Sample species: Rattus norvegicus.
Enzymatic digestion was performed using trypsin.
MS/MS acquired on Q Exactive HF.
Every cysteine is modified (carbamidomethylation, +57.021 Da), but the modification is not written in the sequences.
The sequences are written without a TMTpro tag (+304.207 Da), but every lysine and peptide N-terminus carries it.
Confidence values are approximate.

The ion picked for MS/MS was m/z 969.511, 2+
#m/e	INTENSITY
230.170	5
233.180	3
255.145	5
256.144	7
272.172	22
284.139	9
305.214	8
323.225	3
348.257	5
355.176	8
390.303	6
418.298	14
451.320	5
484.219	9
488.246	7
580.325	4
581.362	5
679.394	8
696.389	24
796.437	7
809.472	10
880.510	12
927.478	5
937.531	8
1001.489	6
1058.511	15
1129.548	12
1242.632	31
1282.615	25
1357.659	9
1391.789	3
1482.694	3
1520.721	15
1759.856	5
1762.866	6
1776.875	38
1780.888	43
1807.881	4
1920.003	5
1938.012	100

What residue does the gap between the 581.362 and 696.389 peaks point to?
They sit 115.027 apart, and that matches aspartate (D) (residue mass 115.027).

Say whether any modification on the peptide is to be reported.
Negative.

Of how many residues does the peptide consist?
15 residues in total.

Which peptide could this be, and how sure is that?
LYDLAGPSSLESEPR, very strong

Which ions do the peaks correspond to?
mz,ion
255.145,y2-NH3
272.172,y2
305.214,cleaved tag
390.303,a1
418.298,b1
488.246,y4
581.362,b2
696.389,b3
809.472,b4
880.510,b5
937.531,b6
1001.489,y9
1058.511,y10
1129.548,y11
1242.632,y12
1357.659,y13
1520.721,y14
1938.012,p

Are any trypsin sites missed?
None.

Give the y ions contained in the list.
y2, y4, y9, y10, y11, y12, y13 and y14.